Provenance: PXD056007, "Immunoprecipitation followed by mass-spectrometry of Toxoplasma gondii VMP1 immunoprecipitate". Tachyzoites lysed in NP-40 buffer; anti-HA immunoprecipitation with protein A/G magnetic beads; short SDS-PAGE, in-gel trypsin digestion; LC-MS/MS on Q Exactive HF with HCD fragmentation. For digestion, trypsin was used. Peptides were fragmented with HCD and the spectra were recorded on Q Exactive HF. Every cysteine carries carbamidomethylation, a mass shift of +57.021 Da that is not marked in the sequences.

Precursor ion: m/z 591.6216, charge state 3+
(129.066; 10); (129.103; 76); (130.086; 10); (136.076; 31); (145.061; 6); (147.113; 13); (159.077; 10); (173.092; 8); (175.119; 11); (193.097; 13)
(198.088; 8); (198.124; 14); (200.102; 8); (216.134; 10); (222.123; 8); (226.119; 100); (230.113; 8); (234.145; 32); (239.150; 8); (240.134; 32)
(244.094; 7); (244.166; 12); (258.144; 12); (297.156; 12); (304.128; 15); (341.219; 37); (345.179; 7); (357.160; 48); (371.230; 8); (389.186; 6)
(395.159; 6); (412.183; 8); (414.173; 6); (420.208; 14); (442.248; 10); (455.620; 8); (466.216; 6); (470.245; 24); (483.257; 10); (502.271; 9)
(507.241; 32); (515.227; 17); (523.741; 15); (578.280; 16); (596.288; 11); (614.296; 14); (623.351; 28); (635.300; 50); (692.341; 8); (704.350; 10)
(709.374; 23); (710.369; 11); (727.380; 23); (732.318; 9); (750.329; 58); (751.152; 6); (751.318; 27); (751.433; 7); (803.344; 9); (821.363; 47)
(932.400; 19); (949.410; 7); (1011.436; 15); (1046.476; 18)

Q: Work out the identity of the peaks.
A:
ion	m/z
y1	147.11
y2	234.15
y4	420.21
y5	507.24
y6	578.28
y7	635.30
y8	750.33
y9	821.36
y11	1046.48
y11²⁺	523.74
b2	258.14
b4	483.26
b5	614.30
b6	727.38
y1-H2O	129.10
y1-NH3	130.09
y2-H2O	216.13
y3-H2O	345.18
y3-H2O²⁺	173.09
y8-H2O	732.32
y9-H2O	803.34
y10-NH3	932.40
y10-H2O²⁺	466.22
y11-NH3²⁺	515.23
b2-H2O	240.13
b5-H2O	596.29
b6-H2O	709.37
int. GA	129.07
int. SG	145.06
int. AS	159.08
int. PQ-CO	198.12
int. QA	200.10
int. PQ	226.12
int. AN(+0.98)G	244.09
int. PQA	297.16
int. PQM	357.16
int. PQAN(+0.98)	412.18
int. PQML	470.25

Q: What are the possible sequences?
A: EKPQMLPQAN(+0.98)GASGESK
Match confidence: 0.99

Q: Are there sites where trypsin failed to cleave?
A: No.

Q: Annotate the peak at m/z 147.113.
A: The ion at m/z 147.113 is y1, corresponding to the last residue (K), charge 1+.

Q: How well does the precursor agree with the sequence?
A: Calculation gives m/z 591.6210, hence an error of +1.1 ppm.